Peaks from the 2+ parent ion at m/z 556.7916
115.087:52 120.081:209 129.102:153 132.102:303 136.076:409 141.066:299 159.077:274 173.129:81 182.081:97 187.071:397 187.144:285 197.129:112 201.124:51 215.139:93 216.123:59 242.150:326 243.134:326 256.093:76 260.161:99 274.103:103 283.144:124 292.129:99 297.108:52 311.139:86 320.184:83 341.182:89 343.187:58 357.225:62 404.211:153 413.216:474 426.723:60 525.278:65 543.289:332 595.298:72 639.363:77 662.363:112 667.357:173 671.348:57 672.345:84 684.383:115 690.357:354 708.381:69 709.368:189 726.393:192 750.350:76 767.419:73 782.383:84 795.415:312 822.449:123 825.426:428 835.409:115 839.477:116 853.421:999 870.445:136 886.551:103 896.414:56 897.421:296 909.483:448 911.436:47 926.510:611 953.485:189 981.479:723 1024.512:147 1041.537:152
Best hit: ADSLRFYQL
How sure: very strong
Mods: none | Formula: C51H77N13O15 | Calculated mass: 1111.5662 Da | Mass error: +2.2 ppm | Matched intensity: 69% | From protein: Protein FAM124A (FAM124A, Q86V42) | Measured neutral mass: 1111.569 Da
Peaks accounted for: 853.421: b7 | 981.479: b8 | 926.510: y7 | 909.483: y7-17 | 825.426: a7 | 136.076: imm. Y | 187.071: b2 | 690.357: b6 | 543.289: b5 | 243.134: y2-17 | 242.150: y2-18 | 132.102: y1 | 159.077: a2 | 120.081: imm. F | 726.393: y5 | 709.368: y5-17 | 953.485: a8 | 1041.537: y8 | 1024.512: y8-17 | 283.144: internal FY-28 | 822.449: y6-17 | 839.477: y6 | 835.409: b7-18 | 662.363: a6 | 274.103: b3 | 260.161: y2 | 292.129: internal YQ | 311.139: internal FY | 672.345: b6-18 | 173.129: internal SL-28 | 256.093: b3-18 | 595.298: internal RFYQ | 525.278: b5-18 | 357.225: internal SLR | 201.124: internal SL

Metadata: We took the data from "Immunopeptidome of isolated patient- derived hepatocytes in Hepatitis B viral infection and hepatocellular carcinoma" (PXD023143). Derived from Homo sapiens. Recorded for this sample: extract: HLA-I bound peptides (immunoprecipitation). There was no protease digestion in this experiment. Fragmentation: HCD; instrument: Orbitrap Fusion Lumos.